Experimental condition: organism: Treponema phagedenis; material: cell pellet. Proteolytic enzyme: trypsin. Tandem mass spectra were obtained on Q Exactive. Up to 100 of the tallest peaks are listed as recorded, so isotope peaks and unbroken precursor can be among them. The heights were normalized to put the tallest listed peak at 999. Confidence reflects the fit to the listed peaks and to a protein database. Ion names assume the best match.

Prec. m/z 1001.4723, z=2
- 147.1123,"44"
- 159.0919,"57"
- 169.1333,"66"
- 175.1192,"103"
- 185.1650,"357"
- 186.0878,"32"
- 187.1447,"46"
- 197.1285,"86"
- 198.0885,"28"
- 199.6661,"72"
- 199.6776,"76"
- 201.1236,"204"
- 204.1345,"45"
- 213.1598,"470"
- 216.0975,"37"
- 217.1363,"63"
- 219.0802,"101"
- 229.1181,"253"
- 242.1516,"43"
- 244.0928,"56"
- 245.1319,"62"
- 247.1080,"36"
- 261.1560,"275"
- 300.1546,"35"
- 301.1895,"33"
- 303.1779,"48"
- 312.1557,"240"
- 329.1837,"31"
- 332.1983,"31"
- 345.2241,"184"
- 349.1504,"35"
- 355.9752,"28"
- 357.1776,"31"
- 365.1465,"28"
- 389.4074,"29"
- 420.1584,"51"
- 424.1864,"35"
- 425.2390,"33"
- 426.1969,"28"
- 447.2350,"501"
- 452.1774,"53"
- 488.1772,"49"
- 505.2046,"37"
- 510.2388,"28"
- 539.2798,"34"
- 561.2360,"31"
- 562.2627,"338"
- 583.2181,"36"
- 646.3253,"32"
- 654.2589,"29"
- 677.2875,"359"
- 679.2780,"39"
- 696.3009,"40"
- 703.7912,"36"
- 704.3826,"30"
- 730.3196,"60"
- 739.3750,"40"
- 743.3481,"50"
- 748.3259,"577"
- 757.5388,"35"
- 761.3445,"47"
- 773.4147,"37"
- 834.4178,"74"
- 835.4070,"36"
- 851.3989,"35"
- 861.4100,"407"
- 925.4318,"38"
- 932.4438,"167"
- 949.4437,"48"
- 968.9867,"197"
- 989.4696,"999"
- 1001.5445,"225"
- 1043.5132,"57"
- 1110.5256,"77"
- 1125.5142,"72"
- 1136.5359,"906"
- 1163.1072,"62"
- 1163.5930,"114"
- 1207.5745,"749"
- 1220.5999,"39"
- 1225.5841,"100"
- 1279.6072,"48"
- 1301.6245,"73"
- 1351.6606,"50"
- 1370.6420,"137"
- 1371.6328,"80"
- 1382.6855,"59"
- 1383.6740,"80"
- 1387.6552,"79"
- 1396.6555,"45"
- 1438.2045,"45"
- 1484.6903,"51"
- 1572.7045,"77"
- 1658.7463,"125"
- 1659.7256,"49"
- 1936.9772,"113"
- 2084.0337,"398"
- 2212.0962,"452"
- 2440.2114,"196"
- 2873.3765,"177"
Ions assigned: 989.4696 [y10] | 1136.5359 [y11] | 1207.5745 [y12] | 748.3259 [y7] | 447.2350 [y4] | 213.1598 [b2] | 861.4100 [y8] | 677.2875 [y6] | 185.1650 [a2] | 562.2627 [y5] | 261.1560 [y3] | 932.4438 [y9] | 1370.6420 [y13] | 1658.7463 [y16] | 219.0802 [int. MS] | 217.1363 [int. LM-CO] | 245.1319 [int. LM] | 730.3196 [y7-H2O] | 159.0919 [imm W] | 452.1774 [int. SSNY] | 1484.6903 [y14] | 488.1772 [int. ADDW] | 204.1345 [y2] | 147.1123 [y1] | 242.1516 [int. GAL] | 300.1546 [int. LAD] | 349.1504 [int. NYA] | 365.1465 [int. SNY]
Possible peptides:
1. VLMSSNYAFGALADDWGGK, 99%
Modified residues: none | Calculated mass: 2000.9302 Da | Intensity explained: 56% | Bond coverage: 16 of 18 | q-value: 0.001 | Protein match: Flavodoxin (FUT82_06030, A0A0B7GVF8) | Termini: one end was not made by the enzyme | Stretches of unproven order: V1-L2